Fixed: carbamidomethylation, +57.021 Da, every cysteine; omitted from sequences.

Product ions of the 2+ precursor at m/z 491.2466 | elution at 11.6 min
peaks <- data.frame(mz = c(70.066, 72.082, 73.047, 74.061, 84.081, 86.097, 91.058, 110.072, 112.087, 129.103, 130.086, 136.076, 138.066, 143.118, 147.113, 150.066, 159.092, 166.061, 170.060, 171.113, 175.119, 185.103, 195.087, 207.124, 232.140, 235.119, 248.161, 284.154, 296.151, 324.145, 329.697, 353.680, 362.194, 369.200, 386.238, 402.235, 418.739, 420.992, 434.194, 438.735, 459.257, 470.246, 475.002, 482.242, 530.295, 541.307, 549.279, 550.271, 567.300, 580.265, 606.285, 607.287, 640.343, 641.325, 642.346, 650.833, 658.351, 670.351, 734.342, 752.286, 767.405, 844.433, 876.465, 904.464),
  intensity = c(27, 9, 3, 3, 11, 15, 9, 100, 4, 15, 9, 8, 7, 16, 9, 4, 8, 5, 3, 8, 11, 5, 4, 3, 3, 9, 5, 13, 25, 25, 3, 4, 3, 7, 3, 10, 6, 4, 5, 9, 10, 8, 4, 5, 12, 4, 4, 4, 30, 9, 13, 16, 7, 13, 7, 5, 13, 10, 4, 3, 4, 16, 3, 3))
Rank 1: HWQAGPGTK
Chance of being right: 99%
Elemental formula: C44H64N14O12; Theoretical neutral mass: 980.4828 Da; Precursor error: -4.2 ppm; Explained intensity: 53%; Cleavages seen: 7 of 8; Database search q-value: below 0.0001; Protein: alcohol dehydrogenase (NADP(+)) (adhA, Q0RJ18); Protein positions: 169-177; Organism: Frankia alni; Neutral mass: 980.479 Da; Order not fixed by the main ion series: P6-G7
Assignments: imm(P) (70.07), imm(T) (74.06), imm(K-NH3) (84.08), imm(H) (110.07), y1-H2O (129.10), y1-NH3 (130.09), y1 (147.11), imm(W) (159.09), y2 (248.16), a2 (296.15), b2 (324.15), y4 (402.24), b3-H2O (434.19), y5 (459.26), p-H2O++ (482.24), y6 (530.30), b5 (580.27), y7-H2O (640.34), y7-NH3 (641.33), y7 (658.35), b7 (734.34), y8 (844.43)

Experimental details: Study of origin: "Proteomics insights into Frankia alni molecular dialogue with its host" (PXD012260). Origin (species): Frankia alni ACN14a. Conditions of this sample: strain: ACN14a. The protease used was trypsin. These spectra were measured on Q Exactive.